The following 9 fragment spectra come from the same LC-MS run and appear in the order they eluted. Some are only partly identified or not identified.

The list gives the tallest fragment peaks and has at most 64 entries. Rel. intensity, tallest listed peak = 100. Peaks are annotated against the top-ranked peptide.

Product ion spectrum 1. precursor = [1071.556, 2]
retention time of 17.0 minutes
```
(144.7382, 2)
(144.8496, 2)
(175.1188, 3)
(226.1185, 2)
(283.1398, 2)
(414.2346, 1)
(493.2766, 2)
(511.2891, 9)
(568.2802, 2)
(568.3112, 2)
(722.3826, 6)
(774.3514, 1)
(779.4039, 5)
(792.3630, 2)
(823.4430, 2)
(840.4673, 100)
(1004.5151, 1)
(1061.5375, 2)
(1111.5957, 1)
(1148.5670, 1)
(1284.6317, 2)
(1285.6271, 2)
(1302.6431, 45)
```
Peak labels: y1 +R 175.1188
Candidate peptides:
1. PSPGLQGAGGAAC(cam)LGKVSSSGKR (0.45)
2. anything else (0.55)
Observed mass: 2141.097 Da

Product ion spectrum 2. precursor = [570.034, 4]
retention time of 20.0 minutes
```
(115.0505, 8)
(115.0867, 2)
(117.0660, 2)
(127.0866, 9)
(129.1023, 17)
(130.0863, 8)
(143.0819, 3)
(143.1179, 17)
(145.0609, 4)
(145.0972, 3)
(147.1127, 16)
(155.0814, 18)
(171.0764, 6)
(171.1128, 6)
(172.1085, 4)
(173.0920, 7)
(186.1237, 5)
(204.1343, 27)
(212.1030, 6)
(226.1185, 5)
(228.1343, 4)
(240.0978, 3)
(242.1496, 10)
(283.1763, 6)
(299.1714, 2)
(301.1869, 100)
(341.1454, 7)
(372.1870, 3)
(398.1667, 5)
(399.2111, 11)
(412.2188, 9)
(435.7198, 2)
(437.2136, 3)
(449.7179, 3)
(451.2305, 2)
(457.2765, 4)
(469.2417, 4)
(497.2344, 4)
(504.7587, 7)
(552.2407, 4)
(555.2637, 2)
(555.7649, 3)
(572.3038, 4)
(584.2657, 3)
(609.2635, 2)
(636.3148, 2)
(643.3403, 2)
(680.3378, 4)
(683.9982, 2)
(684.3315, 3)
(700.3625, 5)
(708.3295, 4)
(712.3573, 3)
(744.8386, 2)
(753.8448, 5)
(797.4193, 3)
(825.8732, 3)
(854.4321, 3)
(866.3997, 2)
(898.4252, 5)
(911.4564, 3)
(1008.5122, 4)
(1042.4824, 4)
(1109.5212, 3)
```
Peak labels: nothing assigned
Candidate peptides: no reliable match
Observed mass: 2276.107 Da

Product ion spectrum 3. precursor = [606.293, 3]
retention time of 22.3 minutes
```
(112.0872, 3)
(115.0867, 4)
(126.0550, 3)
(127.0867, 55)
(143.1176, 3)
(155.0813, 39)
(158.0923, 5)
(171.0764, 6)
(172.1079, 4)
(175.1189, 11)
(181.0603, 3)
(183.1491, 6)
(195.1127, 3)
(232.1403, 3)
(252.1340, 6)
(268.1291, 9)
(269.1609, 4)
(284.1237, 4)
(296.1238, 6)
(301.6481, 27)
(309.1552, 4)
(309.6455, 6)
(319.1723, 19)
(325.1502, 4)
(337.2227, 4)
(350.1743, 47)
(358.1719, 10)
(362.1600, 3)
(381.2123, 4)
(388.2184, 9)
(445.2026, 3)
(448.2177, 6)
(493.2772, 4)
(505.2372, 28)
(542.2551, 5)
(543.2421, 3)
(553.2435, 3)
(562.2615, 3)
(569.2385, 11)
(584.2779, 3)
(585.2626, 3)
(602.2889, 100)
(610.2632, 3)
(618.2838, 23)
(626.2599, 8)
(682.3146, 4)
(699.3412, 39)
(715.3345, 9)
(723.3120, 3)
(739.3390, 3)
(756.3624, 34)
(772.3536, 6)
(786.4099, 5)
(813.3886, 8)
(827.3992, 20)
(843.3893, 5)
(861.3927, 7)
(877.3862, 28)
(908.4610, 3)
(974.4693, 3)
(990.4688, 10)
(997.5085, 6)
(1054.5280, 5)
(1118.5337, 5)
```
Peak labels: y1 +R 175.1189, y2 +G 232.1403, y3 +S 319.1723, y4 +E 448.2177, y5 +G 505.2372, y6 +P 602.2889, y6^2 301.6481, y7 +P 699.3412, y7^2 350.1743, y8 +G 756.3624, y9 +A 827.3992, y11 +GL 997.5085, b2 +GP 155.0813, b3 +P(ox) 268.1291, b4 +G 325.1502, b6 +PM(ox) 569.2385, b7 +G 626.2599, b8 +P 723.3120, b10 +PG 877.3862, b11 +L 990.4688, b13 +AG 1118.5337, y1-NH3 158.0923, y6-H2O 584.2779, y6-NH3 585.2626, y7-NH3 682.3146, y8-NH3 739.3390, b7-CH4SO 562.2615, b10-CH4SO 813.3886, b13-CH4SO 1054.5280, a2 127.0867, int. P(ox)G 171.0764, int. PP 195.1127, int. GPP 252.1340, int. PGE 284.1237, int. GPPG 309.1552, int. PPGLAG 493.2772, int. PM(ox)GPPG 553.2435, immonium R-NH3 112.0872
Candidate peptides:
1. GPP(ox)GPM(ox)GPPGLAGPPGESGR (0.20)
2. GPP(ox)GP(ox)MGPPGLAGPPGESGR (0.20)
3. GPP(ox)GPMGP(ox)PGLAGPPGESGR (0.10)
4. GPP(ox)GPMGPP(ox)GLAGPPGESGR (0.10)
5. anything else (0.40)
The peaks do not settle the modification site.
Observed mass: 1815.857 Da

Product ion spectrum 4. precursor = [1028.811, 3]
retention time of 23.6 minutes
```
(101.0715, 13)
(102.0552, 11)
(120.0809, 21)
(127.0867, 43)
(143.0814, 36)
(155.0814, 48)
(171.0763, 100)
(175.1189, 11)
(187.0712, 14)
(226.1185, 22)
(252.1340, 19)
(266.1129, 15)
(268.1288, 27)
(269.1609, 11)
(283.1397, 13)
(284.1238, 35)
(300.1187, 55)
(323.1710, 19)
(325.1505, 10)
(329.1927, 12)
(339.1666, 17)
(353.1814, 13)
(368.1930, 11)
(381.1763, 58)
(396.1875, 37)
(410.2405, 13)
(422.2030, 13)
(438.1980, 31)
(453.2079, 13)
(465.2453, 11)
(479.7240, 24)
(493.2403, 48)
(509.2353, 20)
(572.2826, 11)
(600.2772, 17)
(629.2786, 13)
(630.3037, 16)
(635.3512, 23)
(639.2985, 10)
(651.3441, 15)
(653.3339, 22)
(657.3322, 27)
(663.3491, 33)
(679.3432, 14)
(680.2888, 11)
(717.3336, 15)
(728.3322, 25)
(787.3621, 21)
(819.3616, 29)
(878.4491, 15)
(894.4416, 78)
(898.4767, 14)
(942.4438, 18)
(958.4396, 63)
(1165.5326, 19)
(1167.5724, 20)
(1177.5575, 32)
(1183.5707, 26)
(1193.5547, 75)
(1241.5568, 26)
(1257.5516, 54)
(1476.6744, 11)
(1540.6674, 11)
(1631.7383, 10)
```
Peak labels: y1 +R 175.1189, y3 +GP 329.1927, y6 +GPM(ox) 630.3037, y7 +S 717.3336, y10 +P(ox)GA 958.4396, y10^2 479.7240, y13 +P(ox)GE 1257.5516, y13^2 629.2786, y16 +PGE 1540.6674, y17^2 +P 819.3616, b8 679.3432, y7-CH4SO 653.3339, y10-CH4SO 894.4416, y13-CH4SO 1193.5547, y16-CH4SO 1476.6744, y17-CH4SO^2 787.3621, b4-H2O 323.1710, a8 651.3441, immonium Q 101.0715, immonium E 102.0552, immonium F 120.0809
Candidate peptides:
1. GLP(ox)GPP(ox)GAPGPQGFQGPPGEP(ox)GEP(ox)GASGPM(ox)GPR (0.15)
2. GLP(ox)GPPGAP(ox)GPQGFQGPPGEP(ox)GEP(ox)GASGPM(ox)GPR (0.10)
3. GLP(ox)GPPGAP(ox)GPQGFQGPPGEP(ox)GEP(ox)GASGP(ox)MGPR (0.10)
4. anything else (0.65)
The peaks do not settle the modification site.
Observed mass: 3083.411 Da

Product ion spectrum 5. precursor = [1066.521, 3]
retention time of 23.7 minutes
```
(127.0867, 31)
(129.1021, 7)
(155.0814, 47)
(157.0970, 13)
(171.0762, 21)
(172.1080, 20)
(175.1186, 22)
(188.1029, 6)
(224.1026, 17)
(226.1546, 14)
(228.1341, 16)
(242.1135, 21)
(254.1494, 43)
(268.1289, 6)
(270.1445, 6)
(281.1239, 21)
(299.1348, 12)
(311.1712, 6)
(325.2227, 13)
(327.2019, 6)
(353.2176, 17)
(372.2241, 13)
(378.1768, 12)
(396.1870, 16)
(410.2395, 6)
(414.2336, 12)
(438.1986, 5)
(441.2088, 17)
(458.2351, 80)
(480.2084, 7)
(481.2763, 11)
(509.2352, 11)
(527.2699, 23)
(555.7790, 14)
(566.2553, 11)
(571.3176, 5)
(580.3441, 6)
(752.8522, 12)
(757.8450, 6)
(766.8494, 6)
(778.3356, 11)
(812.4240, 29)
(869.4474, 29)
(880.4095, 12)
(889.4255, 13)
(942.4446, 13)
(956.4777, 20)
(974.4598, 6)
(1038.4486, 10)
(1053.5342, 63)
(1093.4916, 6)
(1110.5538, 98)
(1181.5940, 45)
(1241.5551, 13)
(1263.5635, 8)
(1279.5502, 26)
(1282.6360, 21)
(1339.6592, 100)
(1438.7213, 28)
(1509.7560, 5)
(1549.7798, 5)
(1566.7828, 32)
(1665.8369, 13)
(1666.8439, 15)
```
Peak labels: y1 +R 175.1186, y4 +PGE 458.2351, y5 +L 571.3176, y8 +PSG 812.4240, y9 +G 869.4474, y10 +S 956.4777, y11 +P 1053.5342, y11^2 527.2699, y12 +G 1110.5538, y12^2 555.7790, y13 +A 1181.5940, y14 +T 1282.6360, y15 +G 1339.6592, y16 +V 1438.7213, y17 +A 1509.7560, y18 +G 1566.7828, b2 +GP 155.0814, b3 +S 242.1135, b4 +G 299.1348, b5 +P 396.1870, b6 +P(ox) 509.2352, b7 +G 566.2553, b9 +PD 778.3356, b14 1263.5635, b17^2 +P(ox)GV 766.8494, b20^2 +VGA 880.4095, y4-NH3 441.2088, b3-H2O 224.1026, b4-H2O 281.1239, b5-H2O 378.1768, b17-H2O^2 757.8450, a2 127.0867, int. GV-CO 129.1021, int. GV 157.0970, int. P(ox)G 171.0762, int. VGA 228.1341, int. GPP(ox) 268.1289, int. P(ox)GV 270.1445, int. VVGA 327.2019, int. PP(ox)GPD 480.2084
Candidate peptides:
1. GPSGPP(ox)GPDGNKGEP(ox)GVVGAVGTAGPSGPSGLPGER (0.65)
2. GPSGPP(ox)GP(ox)DGNKGEPGVVGAVGTAGPSGPSGLPGER (0.10)
3. anything else (0.25)
The peaks do not settle the modification site.
Observed mass: 3196.541 Da

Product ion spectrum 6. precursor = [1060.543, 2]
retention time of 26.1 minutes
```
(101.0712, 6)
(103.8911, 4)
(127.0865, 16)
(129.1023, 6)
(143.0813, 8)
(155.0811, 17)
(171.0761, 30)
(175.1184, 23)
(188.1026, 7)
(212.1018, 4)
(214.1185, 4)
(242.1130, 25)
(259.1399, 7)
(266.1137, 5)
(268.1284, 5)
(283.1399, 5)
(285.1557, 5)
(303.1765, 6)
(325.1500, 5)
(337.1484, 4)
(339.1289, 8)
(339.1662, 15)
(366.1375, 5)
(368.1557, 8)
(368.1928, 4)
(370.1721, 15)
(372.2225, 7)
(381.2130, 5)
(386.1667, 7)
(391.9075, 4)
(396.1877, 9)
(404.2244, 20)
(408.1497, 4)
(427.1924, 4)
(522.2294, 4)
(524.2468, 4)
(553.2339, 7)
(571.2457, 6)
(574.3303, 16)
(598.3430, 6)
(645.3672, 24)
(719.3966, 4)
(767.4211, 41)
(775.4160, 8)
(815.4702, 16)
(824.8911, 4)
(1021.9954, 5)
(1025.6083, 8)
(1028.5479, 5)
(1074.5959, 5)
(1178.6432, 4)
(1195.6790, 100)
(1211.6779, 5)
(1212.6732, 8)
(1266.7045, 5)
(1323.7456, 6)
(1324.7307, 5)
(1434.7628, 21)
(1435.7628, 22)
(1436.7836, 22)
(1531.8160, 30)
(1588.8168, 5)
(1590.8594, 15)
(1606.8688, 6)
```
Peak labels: y1 +R 175.1184, y3 +GA 303.1765, y4 +T 404.2244, y6 +GI 574.3303, y7 +A 645.3672, y9 +GI 815.4702, y11 +PL 1025.6083, y13 +P(ox)G 1195.6790, y13^2 598.3430, y14 +A 1266.7045, y15 +G 1323.7456, y16 +P(ox) 1436.7836, y17^2 +P(ox) 775.4160, b5 386.1667, b7 +QG 571.2457, y13-NH3 1178.6432, y17-H2O 1531.8160, b5-H2O 368.1557, b7-H2O 553.2339, int. GP-CO 127.0865, int. P(ox)G-CO 143.0813, int. GP 155.0811, int. P(ox)G 171.0761, int. P(ox)GA 242.1130, int. P(ox)GP 268.1284, int. AP(ox)GP 339.1662, int. P(ox)GAQ 370.1721, int. P(ox)GPL 381.2130, int. P(ox)GAQG 427.1924, immonium Q 101.0712
Candidate peptides:
1. GSP(ox)GAQGP(ox)P(ox)GAP(ox)GPLGIAGITGAR (0.70)
2. anything else (0.30)
Observed mass: 2119.071 Da

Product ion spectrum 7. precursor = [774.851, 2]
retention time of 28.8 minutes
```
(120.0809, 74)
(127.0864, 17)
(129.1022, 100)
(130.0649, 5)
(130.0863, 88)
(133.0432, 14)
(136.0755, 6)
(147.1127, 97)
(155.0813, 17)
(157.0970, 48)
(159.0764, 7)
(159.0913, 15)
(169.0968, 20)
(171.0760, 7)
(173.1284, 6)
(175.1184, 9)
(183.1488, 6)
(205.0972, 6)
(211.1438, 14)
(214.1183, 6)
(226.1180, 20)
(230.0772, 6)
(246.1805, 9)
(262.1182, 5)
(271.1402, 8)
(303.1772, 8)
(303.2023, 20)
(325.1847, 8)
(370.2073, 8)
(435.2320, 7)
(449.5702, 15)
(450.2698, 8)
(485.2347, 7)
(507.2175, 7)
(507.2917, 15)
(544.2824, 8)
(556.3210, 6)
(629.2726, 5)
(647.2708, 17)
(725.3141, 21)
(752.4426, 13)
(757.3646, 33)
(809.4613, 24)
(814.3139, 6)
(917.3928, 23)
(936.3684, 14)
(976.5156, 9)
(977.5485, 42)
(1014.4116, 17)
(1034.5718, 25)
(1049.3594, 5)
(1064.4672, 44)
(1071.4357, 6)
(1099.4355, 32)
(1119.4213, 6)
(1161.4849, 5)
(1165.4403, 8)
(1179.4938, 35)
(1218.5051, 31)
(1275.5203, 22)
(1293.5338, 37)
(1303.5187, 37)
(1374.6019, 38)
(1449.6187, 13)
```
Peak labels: nothing assigned
Candidate peptides: no reliable match
Observed mass: 1547.687 Da

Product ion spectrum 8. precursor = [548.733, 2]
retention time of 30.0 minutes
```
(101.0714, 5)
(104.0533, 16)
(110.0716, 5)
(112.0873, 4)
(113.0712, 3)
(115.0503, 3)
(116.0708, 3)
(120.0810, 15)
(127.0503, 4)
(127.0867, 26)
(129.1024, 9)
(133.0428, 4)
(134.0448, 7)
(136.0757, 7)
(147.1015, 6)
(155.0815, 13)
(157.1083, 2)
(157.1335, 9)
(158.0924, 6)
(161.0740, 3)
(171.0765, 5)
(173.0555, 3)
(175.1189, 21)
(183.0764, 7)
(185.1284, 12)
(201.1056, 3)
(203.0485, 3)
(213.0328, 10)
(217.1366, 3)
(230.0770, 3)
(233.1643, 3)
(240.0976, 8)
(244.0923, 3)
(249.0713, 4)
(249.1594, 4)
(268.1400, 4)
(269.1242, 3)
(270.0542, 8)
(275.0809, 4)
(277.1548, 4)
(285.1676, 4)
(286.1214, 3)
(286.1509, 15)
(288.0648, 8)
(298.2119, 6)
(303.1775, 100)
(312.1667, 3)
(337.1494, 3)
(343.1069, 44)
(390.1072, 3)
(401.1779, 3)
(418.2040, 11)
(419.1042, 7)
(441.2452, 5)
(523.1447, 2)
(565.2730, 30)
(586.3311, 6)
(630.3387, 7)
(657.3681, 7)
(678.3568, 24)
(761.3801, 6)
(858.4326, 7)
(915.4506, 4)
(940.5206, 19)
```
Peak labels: y1 +R 175.1189, y2 +Q 303.1775, y3 +D 418.2040, y4 +F 565.2730, y5 +L 678.3568, b3 +C(pyrocam)SG 288.0648, b4 +M 419.1042, y1-H2O 157.1083, y1-NH3 158.0924, y2-H2O 285.1676, y2-NH3 286.1509, y3-NH3 401.1779, b2-H2O 213.0328, b3-H2O 270.0542, a2 203.0485, int. DQ 244.0923, immonium Q 101.0714, immonium M 104.0533, immonium R-NH3 112.0873, immonium F 120.0810
Candidate peptides:
1. C(pyrocam)SGMLFDQR (0.75)
2. anything else (0.25)
Observed mass: 1095.451 Da

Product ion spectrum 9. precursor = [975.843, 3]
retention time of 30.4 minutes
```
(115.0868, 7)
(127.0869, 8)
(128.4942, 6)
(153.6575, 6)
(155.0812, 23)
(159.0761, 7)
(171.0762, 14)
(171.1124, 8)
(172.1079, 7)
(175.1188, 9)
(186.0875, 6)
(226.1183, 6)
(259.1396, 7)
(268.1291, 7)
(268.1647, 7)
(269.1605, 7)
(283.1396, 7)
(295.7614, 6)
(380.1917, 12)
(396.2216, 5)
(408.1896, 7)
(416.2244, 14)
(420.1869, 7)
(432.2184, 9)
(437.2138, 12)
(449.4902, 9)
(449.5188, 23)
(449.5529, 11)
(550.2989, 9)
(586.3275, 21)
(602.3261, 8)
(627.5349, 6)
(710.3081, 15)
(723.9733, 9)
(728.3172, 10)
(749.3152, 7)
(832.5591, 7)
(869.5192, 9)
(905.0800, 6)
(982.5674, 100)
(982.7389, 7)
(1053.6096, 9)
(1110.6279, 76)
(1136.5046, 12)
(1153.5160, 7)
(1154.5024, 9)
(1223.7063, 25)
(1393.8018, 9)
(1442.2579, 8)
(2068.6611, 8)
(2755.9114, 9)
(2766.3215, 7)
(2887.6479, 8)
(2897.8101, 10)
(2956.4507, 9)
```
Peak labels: y1 +R 175.1188, y4 +PGS 416.2244, y6 +GL 586.3275, y9 +GIL 869.5192, y10 +P(ox) 982.5674, y11 +A 1053.6096, y12 +G 1110.6279, y13 +L 1223.7063, y15 +GL 1393.8018, b2 +GP 155.0812, b9 728.3172, b14 1153.5160, b9-H2O 710.3081, a2 127.0869, int. GT 159.0761, int. P(ox)G 171.0762, int. GL 171.1124, int. QG 186.0875, int. PQ 226.1183, int. GPP(ox) 268.1291, int. GLP 268.1647, int. GPQ 283.1396, int. PGPQ 380.1917, int. PQGL 396.2216, int. PGPQG 437.2138, int. PGPQGL 550.2989
Candidate peptides:
1. GPSGEAGTAGPP(ox)GTPGPQGLLGAP(ox)GILGLPGSR (0.35)
2. anything else (0.65)
Observed mass: 2924.507 Da

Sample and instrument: The origin of the sample is Homo sapiens. Dupuytren's disease tissue (cord and nodule) and normal palmar fascia from surgical patients were cultured as explants with heavy lysine labelling, and tissue extracts were analysed by label-free proteomics to compare matrisomal protein composition. Tissue was processed with or without a chondroitinase ABC pretreatment step before sequential guanidine and RapiGest extraction. Digestion of the proteins employed trypsin. The instrument was Q Exactive.